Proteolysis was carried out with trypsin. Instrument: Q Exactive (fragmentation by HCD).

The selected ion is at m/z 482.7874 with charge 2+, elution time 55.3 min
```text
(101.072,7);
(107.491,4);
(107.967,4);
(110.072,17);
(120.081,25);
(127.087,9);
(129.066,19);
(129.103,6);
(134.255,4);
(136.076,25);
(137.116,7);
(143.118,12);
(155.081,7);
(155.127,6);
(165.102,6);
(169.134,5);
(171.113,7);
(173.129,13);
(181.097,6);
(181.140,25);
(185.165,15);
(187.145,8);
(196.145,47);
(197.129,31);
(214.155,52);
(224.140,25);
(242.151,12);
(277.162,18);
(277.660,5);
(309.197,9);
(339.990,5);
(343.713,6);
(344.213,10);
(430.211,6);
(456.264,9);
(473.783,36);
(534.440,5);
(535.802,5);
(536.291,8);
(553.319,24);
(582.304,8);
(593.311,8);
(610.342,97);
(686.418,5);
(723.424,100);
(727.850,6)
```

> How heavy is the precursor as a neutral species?
Result 963.560 Da; calc: (m/z − 1.00728) × 2.

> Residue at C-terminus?
Arginine, i.e. R.

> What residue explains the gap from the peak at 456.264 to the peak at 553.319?
Observed difference: 97.055. Matching residue: proline (P). Residue mass: 97.053.

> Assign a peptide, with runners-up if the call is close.
1) QIIGPFQR[Label:13C(6)] (secure, 99%)

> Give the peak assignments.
{"y6": 723.424, "y5": 610.342, "a2": 214.155, "precursor-18(2+)": 473.783, "y1": 181.140, "immonium F": 120.081, "b2-18": 224.140, "y4": 553.319, "y4(2+)": 277.162, "b2": 242.151, "int IG-28": 143.118, "y3": 456.264, "int GP-28": 127.087, "y2": 309.197, "y4-17": 536.291, "y5-17": 593.311, "int IG": 171.113, "a1": 101.072, "int GP": 155.081, "int GPFQ": 430.211}

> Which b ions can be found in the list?
b2.

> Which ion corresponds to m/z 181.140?
m/z 181.140 represents y1, namely the last residue (R), charge 1+.

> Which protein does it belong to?
Structural maintenance of chromosomes protein 1A (SMC1A, Q14683), residues 19 to 26.